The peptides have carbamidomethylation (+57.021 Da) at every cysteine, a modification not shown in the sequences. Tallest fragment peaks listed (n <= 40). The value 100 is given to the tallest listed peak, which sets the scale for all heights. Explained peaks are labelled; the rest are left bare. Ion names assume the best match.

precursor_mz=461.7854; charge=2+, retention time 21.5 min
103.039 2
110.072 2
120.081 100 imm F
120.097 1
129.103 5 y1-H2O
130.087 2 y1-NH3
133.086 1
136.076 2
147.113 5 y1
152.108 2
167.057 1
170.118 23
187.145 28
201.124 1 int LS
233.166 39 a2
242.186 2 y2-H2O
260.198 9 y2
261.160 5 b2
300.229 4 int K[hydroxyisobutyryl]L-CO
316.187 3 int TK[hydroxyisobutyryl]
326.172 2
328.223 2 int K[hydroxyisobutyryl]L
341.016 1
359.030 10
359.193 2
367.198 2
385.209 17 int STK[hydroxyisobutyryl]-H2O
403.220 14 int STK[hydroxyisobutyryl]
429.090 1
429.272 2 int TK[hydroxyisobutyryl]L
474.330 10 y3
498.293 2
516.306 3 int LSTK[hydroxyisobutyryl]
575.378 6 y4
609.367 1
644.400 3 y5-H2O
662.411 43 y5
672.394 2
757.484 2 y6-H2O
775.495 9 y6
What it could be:
- FLSTK[hydroxyisobutyryl]LK, 0.90
PTMs: hydroxyisobutyrylation on K5; Theoretical neutral mass: 921.5535 Da; Bond coverage: 6 of 6; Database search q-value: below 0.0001; Protein's organism: Mus musculus; Precursor neutral mass: 921.556 Da

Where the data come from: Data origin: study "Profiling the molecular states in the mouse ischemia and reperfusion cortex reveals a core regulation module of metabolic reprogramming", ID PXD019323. The biological material was derived from Mus musculus. Proteins were cut into peptides with trypsin. Instrument used: Q Exactive Plus. Fragmentation used: HCD.